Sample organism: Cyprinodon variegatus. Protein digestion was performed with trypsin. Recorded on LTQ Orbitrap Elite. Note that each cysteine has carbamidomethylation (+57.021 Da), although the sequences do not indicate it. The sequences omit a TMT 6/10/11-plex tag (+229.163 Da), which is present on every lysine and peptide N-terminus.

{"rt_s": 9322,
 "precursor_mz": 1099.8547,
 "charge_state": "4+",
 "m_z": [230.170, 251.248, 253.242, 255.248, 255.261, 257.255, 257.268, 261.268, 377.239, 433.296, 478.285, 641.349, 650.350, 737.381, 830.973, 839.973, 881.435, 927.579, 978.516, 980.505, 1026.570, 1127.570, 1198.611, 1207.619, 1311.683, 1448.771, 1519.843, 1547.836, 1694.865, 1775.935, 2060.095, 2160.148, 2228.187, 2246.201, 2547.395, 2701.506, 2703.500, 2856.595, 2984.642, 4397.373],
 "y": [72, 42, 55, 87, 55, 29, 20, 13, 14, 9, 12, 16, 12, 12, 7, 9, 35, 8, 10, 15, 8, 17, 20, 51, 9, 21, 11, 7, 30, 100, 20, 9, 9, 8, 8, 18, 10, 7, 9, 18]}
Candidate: FTYPTRPDIQVLN[+0.9840]GLNVSVKPGQTLAFVGSSGCGK
Assignment confidence: strong, 85%
Next best: FTYPTRPDIQVLNGLN[+0.9840]VSVKPGQTLAFVGSSGCGK (very weak, 10%)
Too few site-determining ions to place the modification firmly.
Mods: deamidation on N13; Formula: C189[13C]12H322N47[15N]3O57S; Calculated monoisotopic mass: 4395.3869 Da; Mass error: +0.6 ppm; Explained intensity: 59%; Bonds covered: 22 of 34; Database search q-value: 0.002; Stretches of unproven order: P4-D8, I9-Q10, G14-N16, V17-S18, P21-G22, G29-S30, G32-C33, G34-K35
Ion assignments under the best match: 230.170 [whole tag]; 377.239 [b1]; 433.296 [y2]; 478.285 [b2]; 641.349 [b3]; 650.350 [y4]; 737.381 [y5]; 830.973 [b12^2+]; 881.435 [y7]; 978.516 [b6-NH3]; 980.505 [y8]; 1026.570 [y16^2+]; 1127.570 [y9]; 1198.611 [y10]; 1207.619 [b8]; 1311.683 [y11]; 1448.771 [b10]; 1519.843 [a11]; 1547.836 [b11]; 1694.865 [y15]; 1775.935 [b13]; 2060.095 [b16]; 2228.187 [b18-H2O]; 2246.201 [b18]; 2547.395 [y21-NH3]; 2856.595 [b22]; 2984.642 [b23]